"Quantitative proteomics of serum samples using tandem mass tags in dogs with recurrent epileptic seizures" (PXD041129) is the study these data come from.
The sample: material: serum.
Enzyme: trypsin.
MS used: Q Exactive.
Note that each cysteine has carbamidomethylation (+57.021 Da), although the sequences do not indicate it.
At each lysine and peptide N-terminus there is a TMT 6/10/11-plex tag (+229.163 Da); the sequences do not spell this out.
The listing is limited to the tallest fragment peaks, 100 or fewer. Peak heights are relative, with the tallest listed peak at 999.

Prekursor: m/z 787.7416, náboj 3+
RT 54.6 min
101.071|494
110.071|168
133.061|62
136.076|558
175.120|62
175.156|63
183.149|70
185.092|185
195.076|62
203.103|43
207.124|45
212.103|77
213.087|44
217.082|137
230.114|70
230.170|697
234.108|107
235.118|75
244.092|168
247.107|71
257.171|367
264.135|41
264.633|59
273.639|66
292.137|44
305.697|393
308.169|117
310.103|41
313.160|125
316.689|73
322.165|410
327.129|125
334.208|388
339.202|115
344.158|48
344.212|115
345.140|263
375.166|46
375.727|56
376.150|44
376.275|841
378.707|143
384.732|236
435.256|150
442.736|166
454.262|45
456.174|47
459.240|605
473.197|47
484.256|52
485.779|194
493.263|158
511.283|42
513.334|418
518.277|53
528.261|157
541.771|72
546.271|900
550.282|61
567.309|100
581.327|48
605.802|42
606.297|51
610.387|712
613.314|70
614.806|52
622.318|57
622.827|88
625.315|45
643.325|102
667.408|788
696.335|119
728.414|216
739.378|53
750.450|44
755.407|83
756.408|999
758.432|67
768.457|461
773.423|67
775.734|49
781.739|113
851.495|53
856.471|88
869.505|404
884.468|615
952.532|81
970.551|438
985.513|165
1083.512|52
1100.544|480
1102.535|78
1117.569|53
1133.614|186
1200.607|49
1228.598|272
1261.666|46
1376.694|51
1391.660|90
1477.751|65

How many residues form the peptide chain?
A total of 17 residues.

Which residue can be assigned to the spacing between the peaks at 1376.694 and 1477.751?
The distance between the peaks is 101.057, which fits the residue mass of threonine (T), 101.048.

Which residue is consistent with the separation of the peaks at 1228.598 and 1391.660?
They sit 163.062 apart, and that matches tyrosine (Y) (residue mass 163.063).

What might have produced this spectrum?
NDSPIQTDQYTTTGPHK
How sure: very high, 99%

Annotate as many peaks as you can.
Q immonium = 101.07, H immonium = 110.07, Y immonium = 136.08, internal-SP = 185.09, internal-TT = 203.10, internal-PH-CO = 207.12, internal-QT-H2O = 212.10, internal-TD = 217.08, internal-QT = 230.11, intact tag = 230.17, internal-PH = 235.12, internal-DQ = 244.09, y2^2 = 257.17, y3^2 = 305.70, internal-QTD-H2O = 327.13, y4^2 = 334.21, internal-PIQ = 339.20, b1 = 344.21, internal-QTD = 345.14, y5-H2O^2 = 375.73, y1 = 376.28, y5^2 = 384.73, y6^2 = 435.26, b2 = 459.24, internal-QTDQ = 473.20, y7^2 = 485.78, y2 = 513.33, a3 = 518.28, b3-H2O = 528.26, b3 = 546.27, y8^2 = 567.31, y3 = 610.39, y9-NH3^2 = 622.83, b4-H2O = 625.32, b4 = 643.33, y4 = 667.41, a5 = 728.41, y11^2 = 739.38, y5-H2O = 750.45, b5 = 756.41, y5 = 768.46, precursor-H2O^3 = 781.74, y6-H2O = 851.50, a6 = 856.47, y6 = 869.51, b6 = 884.47, y7-H2O = 952.53, y7 = 970.55, b7 = 985.51, b8-NH3 = 1083.51, b8 = 1100.54, y8 = 1133.61, a9 = 1200.61, b9 = 1228.60, y9 = 1261.67, y10 = 1376.69, b10 = 1391.66, y11 = 1477.75

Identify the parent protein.
Ig-like domain-containing protein (A0A8C0M3T0), residues 324 to 340 (shared; other genes: 2).

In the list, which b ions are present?
b1, b2, b3, b4, b5, b6, b7, b8, b9 and b10.

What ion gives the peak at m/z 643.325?
The identity of the m/z 643.325 peak is b4: the first 4 residues (NDSP), charge 1+.

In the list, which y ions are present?
y1, y2, y3, y4, y5, y6, y7, y8, y9, y10 and y11.